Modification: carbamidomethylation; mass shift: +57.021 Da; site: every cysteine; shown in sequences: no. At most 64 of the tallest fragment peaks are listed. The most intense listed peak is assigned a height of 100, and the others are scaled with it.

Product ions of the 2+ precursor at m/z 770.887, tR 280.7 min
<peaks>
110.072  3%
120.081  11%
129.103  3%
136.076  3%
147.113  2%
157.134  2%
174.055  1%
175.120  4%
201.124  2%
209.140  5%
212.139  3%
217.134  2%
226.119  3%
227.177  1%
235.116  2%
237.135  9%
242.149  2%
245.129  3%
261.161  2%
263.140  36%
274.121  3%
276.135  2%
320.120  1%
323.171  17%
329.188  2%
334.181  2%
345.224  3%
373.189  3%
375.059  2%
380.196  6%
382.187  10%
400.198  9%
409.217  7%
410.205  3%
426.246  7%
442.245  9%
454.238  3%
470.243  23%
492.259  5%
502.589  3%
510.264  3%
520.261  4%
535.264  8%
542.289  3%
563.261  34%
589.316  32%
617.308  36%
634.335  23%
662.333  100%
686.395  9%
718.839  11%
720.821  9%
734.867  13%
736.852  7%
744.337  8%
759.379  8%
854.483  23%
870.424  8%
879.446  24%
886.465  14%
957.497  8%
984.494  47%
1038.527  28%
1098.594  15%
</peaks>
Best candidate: HVYYVPPQFFPF
Chance of being right: 0.99
Modified residues: none; Monoisotopic mass: 1539.7551 Da; Matched intensity: 61%; Bonds covered: 8 of 11; Organism: Toxoplasma gondii; Neutral mass: 1539.759 Da; Termini: one end was not made by the enzyme
Labelled peaks: 263.14 (y2) | 410.21 (y3) | 879.45 (y7) | 237.14 (b2) | 400.20 (b3) | 563.26 (b4) | 662.33 (b5) | 759.38 (b6) | 380.20 (b6 2+) | 984.49 (b8) | 245.13 (y2-H2O) | 382.19 (b3-H2O) | 209.14 (a2) | 535.26 (a4) | 634.34 (a5) | 226.12 (PQ internal) | 276.14 (QF internal) | 323.17 (PPQ internal) | 373.19 (PQF internal) | 470.24 (PPQF internal) | 617.31 (PPQFF internal) | 110.07 (imm H) | 120.08 (imm F) | 136.08 (imm Y)

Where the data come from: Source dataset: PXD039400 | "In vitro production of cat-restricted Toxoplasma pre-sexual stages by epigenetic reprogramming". Species in the dataset: Homo sapiens and Toxoplasma gondii RH. The sample: strain: RH AP2XII-1 mAID / AP2XI-2 mAID; material: infected human foreskin fibroblast cells; genotype: AP2XII-1 and AP2XI-2 conditional double knockdown (auxin-inducible degron); treatment: indole-3-acetic acid (AP2 depletion); time: 48 h; medium: DMEM with 10% fetal bovine serum. Digestion was done with trypsin. Spectra from Q Exactive HF.